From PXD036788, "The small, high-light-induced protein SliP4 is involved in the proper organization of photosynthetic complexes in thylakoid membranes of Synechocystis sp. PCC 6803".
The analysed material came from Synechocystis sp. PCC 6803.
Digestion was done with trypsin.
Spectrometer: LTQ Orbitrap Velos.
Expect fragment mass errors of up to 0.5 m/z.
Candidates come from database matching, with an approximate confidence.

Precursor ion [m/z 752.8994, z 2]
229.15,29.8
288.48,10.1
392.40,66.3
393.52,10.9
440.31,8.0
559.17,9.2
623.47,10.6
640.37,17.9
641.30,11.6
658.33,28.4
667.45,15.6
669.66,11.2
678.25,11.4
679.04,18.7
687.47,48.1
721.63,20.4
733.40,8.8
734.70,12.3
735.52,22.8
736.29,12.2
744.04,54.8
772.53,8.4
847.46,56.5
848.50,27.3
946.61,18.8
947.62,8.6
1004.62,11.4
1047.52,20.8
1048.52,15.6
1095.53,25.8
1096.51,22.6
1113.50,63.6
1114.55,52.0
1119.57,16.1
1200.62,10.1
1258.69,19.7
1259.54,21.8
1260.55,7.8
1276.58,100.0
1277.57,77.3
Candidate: ENTLTVNDLIYPL
Certainty: 99%
Also possible: none
PTMs: none
Chemical formula: C68H109N15O23
Precursor mass error: +1.4 ppm
Matched intensity: 73%
Backbone bonds with an ion: 6 of 12
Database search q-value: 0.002
Species: Synechocystis sp.
Precursor neutral mass: 1503.784 Da
Stretches of unproven order: E1-L4, D8-I10, P12-L13
Peak identities:
229.15: y2+
392.40: y3+
393.52: y3+ iso1
440.31: b4-H2O+
559.17: b5+
640.37: b6-H2O+
658.33: b6+
733.40: y6+
744.04: p-H2O++
847.46: y7+
848.50: y7+ iso1
946.61: y8+
947.62: y8+ iso1
1047.52: y9+
1048.52: y9+ iso1
1095.53: b10-H2O+
1113.50: b10+
1114.55: b10+ iso1
1258.69: b11-H2O+
1259.54: b11-NH3+
1260.55: b11-NH3+ iso1
1276.58: b11+
1277.57: b11+ iso1